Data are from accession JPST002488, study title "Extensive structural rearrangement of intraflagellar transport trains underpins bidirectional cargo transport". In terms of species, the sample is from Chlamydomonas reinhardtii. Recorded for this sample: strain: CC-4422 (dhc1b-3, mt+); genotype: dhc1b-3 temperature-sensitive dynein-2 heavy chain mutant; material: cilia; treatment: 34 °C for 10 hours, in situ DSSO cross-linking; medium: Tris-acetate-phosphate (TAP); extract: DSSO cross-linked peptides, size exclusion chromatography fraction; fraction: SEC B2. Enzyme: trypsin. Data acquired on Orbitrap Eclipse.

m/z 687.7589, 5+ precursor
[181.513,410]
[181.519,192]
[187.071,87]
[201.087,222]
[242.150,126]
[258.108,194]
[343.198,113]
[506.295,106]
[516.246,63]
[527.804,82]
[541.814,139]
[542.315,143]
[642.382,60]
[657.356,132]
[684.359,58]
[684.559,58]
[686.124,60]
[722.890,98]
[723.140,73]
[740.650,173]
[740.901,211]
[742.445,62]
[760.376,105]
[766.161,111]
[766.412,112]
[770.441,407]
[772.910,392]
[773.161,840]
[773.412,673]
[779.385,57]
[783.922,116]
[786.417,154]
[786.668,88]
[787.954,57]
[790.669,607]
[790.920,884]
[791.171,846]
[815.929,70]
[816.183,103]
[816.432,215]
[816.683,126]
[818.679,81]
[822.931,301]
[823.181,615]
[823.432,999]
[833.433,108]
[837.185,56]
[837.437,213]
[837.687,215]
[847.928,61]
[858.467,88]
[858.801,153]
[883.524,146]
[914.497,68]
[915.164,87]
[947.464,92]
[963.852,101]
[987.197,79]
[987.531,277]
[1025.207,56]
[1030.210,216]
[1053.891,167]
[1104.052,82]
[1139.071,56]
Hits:
1) GAITKDAIIQALAVHALGDKAYTNHPAFAEAEGA (confidence 90%)
Modified residues: none | Error: -1.4 ppm | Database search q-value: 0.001 | Order taken from the database: G1-I3, K5-A7, L12-H25, P26-A27, F28-A29, E32-A34
Annotation: 242.150 [b_3], 258.108 [y_3-H2O], 343.198 [b_4], 506.295 [b_10^2], 541.814 [b_11^2], 542.315 [b_11^2 M+1], 657.356 [b_7], 684.359 [precursor-NH3^5], 684.559 [precursor-NH3^5 M+1], 742.445 [a_8], 770.441 [b_8], 858.467 [b_25^3], 858.801 [b_25^3 M+1], 883.524 [b_9], 914.497 [b_27^3], 987.197 [b_29^3], 1030.210 [b_30^3], 1053.891 [b_31^3]